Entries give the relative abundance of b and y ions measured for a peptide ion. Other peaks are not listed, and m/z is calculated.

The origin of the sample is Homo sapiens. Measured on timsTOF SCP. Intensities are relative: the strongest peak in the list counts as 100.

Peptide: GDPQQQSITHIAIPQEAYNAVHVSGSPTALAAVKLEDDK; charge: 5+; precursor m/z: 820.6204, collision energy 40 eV
262.140;57.03 [y2]
459.251;35.91 [y8^2+]
506.209;43.65 [y4]
526.226;57.76 [b5]
546.757;83.11 [b10^2+]
603.299;100.00 [b11^2+]
638.818;84.52 [b12^2+]
685.880;64.79 [y13^2+]
695.360;75.34 [b13^2+]
729.396;47.19 [y14^2+]
741.316;35.91 [b7]
747.388;58.45 [y6]
801.423;18.31 [y16^2+]
846.457;42.26 [y7]
917.494;67.63 [y8]
919.486;72.56 [y18^2+]
988.531;37.33 [y9]
1307.161;26.05 [y25^2+]
1355.688;63.38 [y26^2+]
1412.230;6.34 [y27^2+]

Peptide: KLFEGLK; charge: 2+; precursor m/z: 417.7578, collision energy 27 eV
317.218;100.00 [y3]
389.255;48.83 [b3]
446.261;50.39 [y4]
575.319;55.81 [b5]
593.329;72.85 [y5]
688.403;57.37 [b6]
706.413;60.45 [y6]

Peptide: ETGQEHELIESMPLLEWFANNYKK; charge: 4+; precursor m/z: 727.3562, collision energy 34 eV
231.098;93.65 [b2]
416.178;37.28 [b4]
438.271;100.00 [y3]
552.314;36.35 [y4]
656.838;59.08 [y10^2+]
666.357;57.28 [y5]
713.380;89.99 [y11^2+]
737.394;74.56 [y6]
761.906;71.83 [y12^2+]
870.943;63.62 [y14^2+]
884.462;65.48 [y7]
1070.542;89.11 [y8]
1199.584;99.07 [y9]

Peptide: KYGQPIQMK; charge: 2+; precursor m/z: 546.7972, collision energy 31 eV
278.153;43.14 [y2]
349.187;66.02 [b3]
406.212;51.61 [y3]
477.246;11.77 [b4]
519.296;55.57 [y4]
616.349;73.88 [y5]
687.382;35.94 [b6]
801.429;100.00 [y7]
815.441;6.54 [b7]
946.482;51.61 [b8]
964.492;49.02 [y8]

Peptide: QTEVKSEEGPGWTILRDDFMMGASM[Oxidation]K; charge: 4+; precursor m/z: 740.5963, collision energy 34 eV
359.156;59.72 [b3]
509.239;100.00 [y5]
640.279;21.47 [y6]
765.859;75.15 [y13^2+]
816.383;91.26 [y14^2+]
937.934;75.83 [y16^2+]
986.460;41.60 [y17^2+]
1014.971;69.14 [y18^2+]

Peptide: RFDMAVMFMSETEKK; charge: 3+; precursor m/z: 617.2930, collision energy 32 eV
404.250;53.71 [y3]
419.204;51.22 [b3]
500.244;100.00 [y8^2+]
621.281;92.58 [b5]
634.341;54.54 [y5]
720.350;58.69 [b6]
721.373;26.44 [y6]
851.390;90.92 [b7]
852.383;47.92 [b14^2+]
998.459;72.71 [b8]

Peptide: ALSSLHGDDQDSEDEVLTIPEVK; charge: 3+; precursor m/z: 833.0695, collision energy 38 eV
472.277;19.51 [y4]
799.492;52.05 [y7]
800.324;100.00 [b15^2+]
898.561;54.49 [y8]
1142.630;50.39 [y10]

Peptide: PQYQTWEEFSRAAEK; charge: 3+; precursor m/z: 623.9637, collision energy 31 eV
226.119;64.50 [b2]
276.155;43.55 [y2]
347.193;41.94 [y3]
389.182;41.94 [b3]
404.719;63.96 [y7^2+]
418.230;67.19 [y4]
469.241;63.43 [y8^2+]
517.241;59.67 [b4]
533.762;79.59 [y9^2+]
574.331;51.61 [y5]
618.288;100.00 [b5]
661.363;41.94 [y6]
677.325;73.10 [y11^2+]
726.831;36.55 [b11^2+]
741.355;56.98 [y12^2+]
762.349;33.86 [b12^2+]
797.868;21.51 [b13^2+]
804.367;38.72 [b6]
808.431;52.69 [y7]
822.886;95.17 [y13^2+]
862.389;55.91 [b14^2+]
886.916;65.58 [y14^2+]
933.410;33.33 [b7]
937.474;51.61 [y8]
1066.516;38.18 [y9]
1252.596;20.43 [y10]

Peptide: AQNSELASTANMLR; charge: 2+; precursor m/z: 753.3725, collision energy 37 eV
419.243;51.37 [y3]
530.221;88.09 [b5]
604.324;76.12 [y5]
643.305;80.71 [b6]
705.371;55.96 [y6]
714.342;80.71 [b7]
792.403;96.34 [y7]
863.440;75.24 [y8]
973.458;72.46 [b10]
976.524;85.30 [y9]
1105.567;64.21 [y10]
1306.642;100.00 [y12]

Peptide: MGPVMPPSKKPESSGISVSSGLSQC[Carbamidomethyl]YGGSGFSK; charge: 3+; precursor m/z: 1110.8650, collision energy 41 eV
438.235;63.57 [y4]
613.284;94.29 [b6]
683.846;95.70 [b13^2+]
812.415;17.86 [b16^2+]
982.955;59.28 [y20^2+]
1026.471;89.31 [y21^2+]
1090.462;100.00 [y10]
1139.518;44.29 [y23^2+]